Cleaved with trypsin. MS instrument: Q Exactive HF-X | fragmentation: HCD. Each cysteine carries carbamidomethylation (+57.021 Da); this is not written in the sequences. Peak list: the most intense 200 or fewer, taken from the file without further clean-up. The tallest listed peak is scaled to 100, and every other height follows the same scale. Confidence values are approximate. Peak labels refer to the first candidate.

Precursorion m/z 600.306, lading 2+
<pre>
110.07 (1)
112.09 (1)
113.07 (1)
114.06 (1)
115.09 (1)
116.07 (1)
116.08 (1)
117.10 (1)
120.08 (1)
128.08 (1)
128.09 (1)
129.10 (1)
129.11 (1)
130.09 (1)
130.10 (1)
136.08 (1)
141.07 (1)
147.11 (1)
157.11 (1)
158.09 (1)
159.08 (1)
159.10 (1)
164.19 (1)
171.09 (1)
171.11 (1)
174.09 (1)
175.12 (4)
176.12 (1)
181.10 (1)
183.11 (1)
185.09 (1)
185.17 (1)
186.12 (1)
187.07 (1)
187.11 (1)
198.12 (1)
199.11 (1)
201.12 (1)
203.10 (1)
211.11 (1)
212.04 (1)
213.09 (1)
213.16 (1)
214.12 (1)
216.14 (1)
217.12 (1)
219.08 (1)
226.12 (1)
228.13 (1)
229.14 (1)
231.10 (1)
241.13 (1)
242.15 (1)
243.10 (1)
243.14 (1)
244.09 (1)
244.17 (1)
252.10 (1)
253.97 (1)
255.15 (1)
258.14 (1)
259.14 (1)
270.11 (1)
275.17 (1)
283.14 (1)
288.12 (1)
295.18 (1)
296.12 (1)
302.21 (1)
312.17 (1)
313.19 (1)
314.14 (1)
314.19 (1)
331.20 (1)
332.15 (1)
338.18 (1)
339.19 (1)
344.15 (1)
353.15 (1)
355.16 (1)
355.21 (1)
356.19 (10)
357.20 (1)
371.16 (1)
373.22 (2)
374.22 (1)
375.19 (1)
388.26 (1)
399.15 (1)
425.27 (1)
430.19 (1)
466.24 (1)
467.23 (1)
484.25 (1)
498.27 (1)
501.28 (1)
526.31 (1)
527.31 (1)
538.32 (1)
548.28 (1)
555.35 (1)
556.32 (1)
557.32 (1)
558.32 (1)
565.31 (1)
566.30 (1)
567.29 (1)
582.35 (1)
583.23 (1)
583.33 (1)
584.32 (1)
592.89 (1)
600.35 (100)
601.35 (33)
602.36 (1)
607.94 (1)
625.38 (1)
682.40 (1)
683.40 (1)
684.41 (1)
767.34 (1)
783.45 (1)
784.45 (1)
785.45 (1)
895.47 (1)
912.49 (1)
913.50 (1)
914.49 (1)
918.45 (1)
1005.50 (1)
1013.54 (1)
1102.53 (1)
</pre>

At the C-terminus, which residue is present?
R, that is, arginine.

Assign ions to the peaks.
175.12 y1 +R
312.17 y2 +H
425.27 y3 +L
526.31 y4 +T
625.38 y5 +V
313.19 y5²⁺
682.40 y6 +G
783.45 y7 +T
912.49 y8 +E
1013.54 y9 +T
187.07 b2 +GE
288.12 b3 +T
157.11 y1-H2O
158.09 y1-NH3
895.47 y8-NH3
498.27 y9-H2O²⁺
270.11 b3-H2O
399.15 b4-H2O
159.08 a2
314.14 internal-TET-H2O
332.15 internal-TET
110.07 immonium H
112.09 immonium R-NH3
129.11 immonium R
176.12 y1 13C
527.31 y4 13C
683.40 y6 13C
684.41 y6 13C2
784.45 y7 13C
785.45 y7 13C2
913.50 y8 13C

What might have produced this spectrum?
1. GETETGVTLHR (very high)

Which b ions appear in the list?
b2 and b3.

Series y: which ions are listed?
y1, y2, y3, y4, y5, y6, y7, y8 and y9.

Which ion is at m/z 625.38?
The identity of the m/z 625.38 peak is y5: the last 5 residues (VTLHR), charge 1+.